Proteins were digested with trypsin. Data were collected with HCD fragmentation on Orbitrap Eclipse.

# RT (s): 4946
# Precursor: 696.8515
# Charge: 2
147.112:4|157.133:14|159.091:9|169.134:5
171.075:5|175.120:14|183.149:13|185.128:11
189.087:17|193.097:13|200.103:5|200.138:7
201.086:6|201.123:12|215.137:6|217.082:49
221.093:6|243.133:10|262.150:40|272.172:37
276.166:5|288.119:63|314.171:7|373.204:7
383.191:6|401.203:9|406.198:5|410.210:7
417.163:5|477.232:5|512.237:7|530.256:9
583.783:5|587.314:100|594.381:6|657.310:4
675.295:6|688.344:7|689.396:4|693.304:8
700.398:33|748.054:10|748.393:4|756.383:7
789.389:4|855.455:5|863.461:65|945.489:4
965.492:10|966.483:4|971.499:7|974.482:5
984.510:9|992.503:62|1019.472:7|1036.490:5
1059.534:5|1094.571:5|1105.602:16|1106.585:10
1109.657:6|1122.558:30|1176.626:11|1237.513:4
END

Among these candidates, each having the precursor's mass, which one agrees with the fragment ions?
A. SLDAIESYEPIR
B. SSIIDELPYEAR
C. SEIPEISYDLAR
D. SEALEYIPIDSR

D, i.e. SEALEYIPIDSR.

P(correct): 99%
Peak identities: internal AL-CO (157.133), y1+ (175.120), internal AL (185.128), a2+ (189.087), internal EA (201.086), internal LE-CO (215.137), b2+ (217.082), internal LE (243.133), y2+ (262.150), b3+ (288.119), internal EAL (314.171), b4-H2O+ (383.191), b4+ (401.203), internal LEY (406.198), internal ALEY (477.232), b5-H2O+ (512.237), y5+ (587.314), b6-H2O+ (675.295), parent-NH3++ (688.344), b6+ (693.304), y6+ (700.398), y7+ (863.461), y8+ (992.503), y10+ (1176.626)